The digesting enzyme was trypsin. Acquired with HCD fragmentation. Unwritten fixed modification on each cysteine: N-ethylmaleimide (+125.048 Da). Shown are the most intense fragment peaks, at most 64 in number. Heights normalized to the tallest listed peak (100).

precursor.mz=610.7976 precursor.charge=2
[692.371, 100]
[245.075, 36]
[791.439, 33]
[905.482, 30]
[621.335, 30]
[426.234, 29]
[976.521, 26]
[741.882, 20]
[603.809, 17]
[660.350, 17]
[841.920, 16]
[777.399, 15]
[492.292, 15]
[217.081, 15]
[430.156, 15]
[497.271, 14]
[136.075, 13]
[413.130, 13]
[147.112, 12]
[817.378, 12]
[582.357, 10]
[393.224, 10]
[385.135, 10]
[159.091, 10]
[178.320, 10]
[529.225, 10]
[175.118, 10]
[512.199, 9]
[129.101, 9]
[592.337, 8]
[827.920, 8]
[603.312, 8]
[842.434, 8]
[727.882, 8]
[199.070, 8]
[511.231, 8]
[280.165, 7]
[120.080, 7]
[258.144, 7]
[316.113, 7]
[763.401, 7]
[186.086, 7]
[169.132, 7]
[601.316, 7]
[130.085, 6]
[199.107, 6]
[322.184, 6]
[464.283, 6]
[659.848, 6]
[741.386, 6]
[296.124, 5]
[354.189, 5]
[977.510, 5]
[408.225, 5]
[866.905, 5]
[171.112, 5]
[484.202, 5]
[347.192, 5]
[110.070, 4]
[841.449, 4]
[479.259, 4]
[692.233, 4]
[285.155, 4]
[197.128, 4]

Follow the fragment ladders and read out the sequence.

The precursor appears at m/z 610.7976 with charge 2+; its neutral mass is 1219.581 Da.

Reading the y ions from the C-terminus, with water plus a proton (19.018) as the start:
y1 175.118: +156.100 = R
y2 322.184: +147.066 = F
y3 393.224: +71.040 = A
y4 492.292: +99.068 = V
y5 621.335: +129.043 = E
y6 692.371: +71.036 = A
y7 791.439: +99.068 = V
y8 905.482: +114.043 = N
y9 976.521: +71.039 = A
Spacing between the final y ion and MH+: 244.07 = a gap that fits D + E (order open)

b fragments, read from the N-terminus, starting with one proton (1.007):
b2 245.075: +244.068 = a gap that fits D + E (order open)
b3 316.113: +71.038 = A
b4 430.156: +114.043 = N
b5 529.225: +99.069 = V

What the steps support is [gap 244.068]ANVAEVAFR; they leave the rest open.

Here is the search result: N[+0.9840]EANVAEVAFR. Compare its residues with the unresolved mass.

- N[+0.9840]E: calculated 244.070, observed 244.068
Peptide mass: 1219.583 Da (calculated).

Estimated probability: 95%
Annotation:
120.080	imm. F
171.112	VA internal
175.118	y1
186.086	AN internal
217.081	a2
245.075	b2
285.155	ANV internal
316.113	b3
322.184	y2
393.224	y3
413.130	b4-NH3
430.156	b4
492.292	y4
512.199	b5-NH3
529.225	b5
621.335	y5
692.371	y6
791.439	y7
905.482	y8
976.521	y9